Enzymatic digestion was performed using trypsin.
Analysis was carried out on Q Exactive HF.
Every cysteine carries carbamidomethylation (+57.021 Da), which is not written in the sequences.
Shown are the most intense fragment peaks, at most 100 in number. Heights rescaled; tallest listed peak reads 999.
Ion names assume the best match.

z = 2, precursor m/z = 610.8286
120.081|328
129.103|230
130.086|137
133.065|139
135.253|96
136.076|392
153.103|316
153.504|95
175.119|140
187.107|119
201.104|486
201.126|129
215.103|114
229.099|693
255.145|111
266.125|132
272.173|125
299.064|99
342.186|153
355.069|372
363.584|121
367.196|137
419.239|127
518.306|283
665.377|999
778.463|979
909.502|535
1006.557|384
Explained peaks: 175.119 y1; 272.173 y2; 419.239 y3; 518.306 y4; 665.377 y5; 778.463 y6; 909.502 y7; 1006.557 y8; 215.103 b2; 255.145 y2-NH3; 187.107 a2; 201.104 PM-CO internal; 229.099 PM internal; 342.186 PMI internal; 120.081 immonium F
Best candidate: VDPMIFVFPR
Confidence in the match: near certain
PTMs: none; Theoretical neutral mass: 1219.6424 Da; Cleavages seen: 8 of 9; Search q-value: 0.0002; Measured neutral mass: 1219.643 Da; Order taken from the database: V1-D2